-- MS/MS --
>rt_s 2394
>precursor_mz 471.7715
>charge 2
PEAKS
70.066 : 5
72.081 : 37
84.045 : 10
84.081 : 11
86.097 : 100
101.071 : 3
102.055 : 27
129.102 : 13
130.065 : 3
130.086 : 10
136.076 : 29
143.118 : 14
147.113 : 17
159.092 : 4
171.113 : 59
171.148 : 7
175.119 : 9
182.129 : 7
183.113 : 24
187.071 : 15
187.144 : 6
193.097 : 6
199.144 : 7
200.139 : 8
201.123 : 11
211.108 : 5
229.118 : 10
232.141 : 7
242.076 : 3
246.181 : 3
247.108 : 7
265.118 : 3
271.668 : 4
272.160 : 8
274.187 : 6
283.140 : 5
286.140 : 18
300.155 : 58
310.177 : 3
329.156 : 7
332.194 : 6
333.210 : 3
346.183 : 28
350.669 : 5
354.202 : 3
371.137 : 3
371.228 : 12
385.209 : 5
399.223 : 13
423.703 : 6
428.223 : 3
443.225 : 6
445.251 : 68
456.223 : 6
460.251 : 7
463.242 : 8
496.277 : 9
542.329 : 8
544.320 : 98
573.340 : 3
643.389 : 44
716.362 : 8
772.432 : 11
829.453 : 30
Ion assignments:
175.119 y1 +R
232.141 y2 +G
346.183 y3 +N
445.251 y4 +V
544.320 y5 +V
643.389 y6 +V
772.432 y7 +E
829.453 y8 +G
171.113 b2 +LG
300.155 b3 +E
399.223 b4 +V
329.156 y3-NH3
428.223 y4-NH3
143.118 a2
272.160 a3
371.228 a4
171.148 internal VV-CO
187.071 internal GE
199.144 internal VV
201.123 internal EV-CO
211.108 internal EV-H2O
229.118 internal EV
286.140 internal GEV
385.209 internal GEVV
72.081 imm. V
84.045 imm. E-H2O
86.097 imm. L/I
102.055 imm. E
Proposed sequence: LGEVVVNGR
Probability: 99%
Molecular formula: C40H71N13O13 | Monoisotopic mass: 941.5294 Da | Backbone bonds with an ion: 8 of 8 | Protein match: TonB-dependent siderophore receptor (PBR_0438, D8DUF8) | Position in protein: 48-56 | Taxon: Segatella baroniae | Residues the ladder does not order: none

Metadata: Organism: Segatella baroniae B14. Proteolysis was carried out with trypsin. Spectra from Q Exactive HF, fragmentation method HCD.